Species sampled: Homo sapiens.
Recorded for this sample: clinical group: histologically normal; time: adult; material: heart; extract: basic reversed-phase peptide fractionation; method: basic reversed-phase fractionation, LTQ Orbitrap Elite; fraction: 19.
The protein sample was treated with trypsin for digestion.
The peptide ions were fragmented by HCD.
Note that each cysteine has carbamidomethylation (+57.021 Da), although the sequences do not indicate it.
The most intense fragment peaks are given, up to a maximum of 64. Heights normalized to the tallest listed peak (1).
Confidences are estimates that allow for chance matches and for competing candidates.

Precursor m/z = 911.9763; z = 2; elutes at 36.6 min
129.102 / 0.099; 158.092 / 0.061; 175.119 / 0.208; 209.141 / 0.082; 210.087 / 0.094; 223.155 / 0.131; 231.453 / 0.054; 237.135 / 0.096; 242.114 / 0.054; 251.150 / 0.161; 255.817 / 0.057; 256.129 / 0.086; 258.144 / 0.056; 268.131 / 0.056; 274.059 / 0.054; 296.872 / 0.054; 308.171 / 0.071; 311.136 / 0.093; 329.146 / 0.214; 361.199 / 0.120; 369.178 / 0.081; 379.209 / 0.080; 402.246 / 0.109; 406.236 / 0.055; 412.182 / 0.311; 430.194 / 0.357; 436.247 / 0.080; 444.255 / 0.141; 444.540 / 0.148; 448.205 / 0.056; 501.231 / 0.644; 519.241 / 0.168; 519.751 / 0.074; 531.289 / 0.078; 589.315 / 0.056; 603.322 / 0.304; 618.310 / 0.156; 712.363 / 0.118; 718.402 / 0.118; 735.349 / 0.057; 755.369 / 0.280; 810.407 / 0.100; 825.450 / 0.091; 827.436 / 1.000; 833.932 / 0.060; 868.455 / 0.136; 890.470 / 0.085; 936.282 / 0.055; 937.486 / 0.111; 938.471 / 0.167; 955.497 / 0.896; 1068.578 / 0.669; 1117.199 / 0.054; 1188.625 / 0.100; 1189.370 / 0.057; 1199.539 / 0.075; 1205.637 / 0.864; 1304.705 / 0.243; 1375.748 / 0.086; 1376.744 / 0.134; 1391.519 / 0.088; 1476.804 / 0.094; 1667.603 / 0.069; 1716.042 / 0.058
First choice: (carb)-TTTTAVHIQPAQEQVR 99%
Mods: carbamylation on the N-terminus; Backbone bonds with an ion: 10 of 15; Source protein: Titin (TTN, Q8WZ42); Taxon: Homo sapiens; Neutral mass: 1821.938 Da; Order not shown by the fragments: T1-T3, P10-Q12, Q14-V15
Marked peaks: 158.092 is y1-NH3; 175.119 is y1; 209.141 is internal VH-CO; 223.155 is internal HI-CO; 237.135 is internal VH; 251.150 is internal HI; 308.171 is internal AVH; 329.146 is b3-H2O; 379.209 is internal HIQ; 402.246 is y3; 430.194 is b4-H2O; 448.205 is b4; 501.231 is b5-H2O; 519.241 is b5; 531.289 is y4; 603.322 is y10 2+; 618.310 is b6; 755.369 is b7; 810.407 is y7-NH3; 827.436 is y7; 868.455 is b8; 937.486 is y8-H2O; 938.471 is y8-NH3; 955.497 is y8; 1068.578 is y9; 1188.625 is y10-NH3; 1205.637 is y10; 1304.705 is y11; 1375.748 is y12; 1376.744 is y12 M+1; 1476.804 is y13